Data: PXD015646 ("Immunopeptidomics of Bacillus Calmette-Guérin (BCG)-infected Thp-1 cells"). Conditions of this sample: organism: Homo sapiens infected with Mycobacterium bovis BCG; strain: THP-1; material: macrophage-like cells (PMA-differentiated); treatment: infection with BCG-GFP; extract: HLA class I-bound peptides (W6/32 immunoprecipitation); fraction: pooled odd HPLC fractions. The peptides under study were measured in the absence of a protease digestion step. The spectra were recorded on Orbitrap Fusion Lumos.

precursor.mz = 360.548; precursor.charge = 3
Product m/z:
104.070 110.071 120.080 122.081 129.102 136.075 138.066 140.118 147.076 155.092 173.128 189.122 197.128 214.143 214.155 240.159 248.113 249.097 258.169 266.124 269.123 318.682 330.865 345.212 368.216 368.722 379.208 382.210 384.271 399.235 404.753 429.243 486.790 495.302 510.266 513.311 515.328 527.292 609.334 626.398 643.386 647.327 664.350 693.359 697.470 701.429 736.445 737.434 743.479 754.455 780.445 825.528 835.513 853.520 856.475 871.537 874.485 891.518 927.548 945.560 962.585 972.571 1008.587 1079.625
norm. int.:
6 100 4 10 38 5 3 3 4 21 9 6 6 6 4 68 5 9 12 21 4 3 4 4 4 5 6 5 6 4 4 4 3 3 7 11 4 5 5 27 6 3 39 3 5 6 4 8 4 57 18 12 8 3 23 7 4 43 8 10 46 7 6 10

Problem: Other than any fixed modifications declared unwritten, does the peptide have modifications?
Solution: No, none.

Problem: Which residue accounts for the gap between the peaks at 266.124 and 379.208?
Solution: Taking the difference yields 113.084, in agreement with leucine or isoleucine (L/I), residue mass 113.084.

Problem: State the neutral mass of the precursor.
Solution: 1078.622 Da. Working: subtract the proton mass 1.00728 from the m/z, then multiply by 3.

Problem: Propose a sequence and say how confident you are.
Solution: HQIERVKVA
Confidence: high

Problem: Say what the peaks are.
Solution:
110.071,imm(H)
891.518,b7
664.350,b5
266.124,b2
513.311,ERVK internal
1079.625,precursor
249.097,b2-17
972.571,b8-18
384.271,RVK internal
701.429,y6
379.208,b3
189.122,y2
527.292,QIER internal
382.210,b6^2+
248.113,b2-18
399.235,IER internal
874.485,b7-17
486.790,b8-18^2+
647.327,b5-17

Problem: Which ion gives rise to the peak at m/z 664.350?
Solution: At m/z 664.350 the ion is b5, which denotes the first 5 residues (HQIER), charge 1+.